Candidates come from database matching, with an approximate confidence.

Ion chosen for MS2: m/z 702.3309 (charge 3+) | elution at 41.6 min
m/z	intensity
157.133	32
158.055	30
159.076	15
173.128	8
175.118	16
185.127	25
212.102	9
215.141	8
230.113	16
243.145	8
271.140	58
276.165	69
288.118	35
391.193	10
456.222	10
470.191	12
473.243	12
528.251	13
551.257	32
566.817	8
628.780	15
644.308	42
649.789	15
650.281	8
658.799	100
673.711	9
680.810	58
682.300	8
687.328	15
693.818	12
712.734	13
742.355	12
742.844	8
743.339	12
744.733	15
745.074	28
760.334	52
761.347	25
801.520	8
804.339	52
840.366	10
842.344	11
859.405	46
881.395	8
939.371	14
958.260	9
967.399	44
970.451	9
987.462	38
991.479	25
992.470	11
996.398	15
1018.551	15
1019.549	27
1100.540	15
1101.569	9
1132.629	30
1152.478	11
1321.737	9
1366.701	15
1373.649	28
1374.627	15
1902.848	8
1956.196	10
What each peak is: a2 157.133 | y1 175.118 | b2 185.127 | internal-ASA-H2O 212.102 | internal-ASA 230.113 | y2 276.165 | internal-SAE 288.118 | y3 391.193 | y4 528.251 | y12++ 687.328 | y13-H2O++ 742.355 | y13-NH3++ 742.844 | y6 760.334 | y7 859.405 | y15++ 881.395 | y8-NH3 970.451 | y8 987.462 | y9 1100.540 | y12 1373.649 | y17-NH3 1902.848
Candidates:
1. LASAEMQGSELQVTMHDTR isolated at M+1, probability 90%
Calculated monoisotopic mass: 2102.9725 Da
Bond coverage: 11 of 18
From protein: Basal cell adhesion molecule (BCAM, P50895)
Precursor neutral mass: 2103.971 Da (M+1 peak)

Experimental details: Sample origin: Homo sapiens. Sample details: material: urine; method: MStern blot, Q Exactive, 75 min gradient, DDA. Protease used: trypsin. Acquired with HCD fragmentation.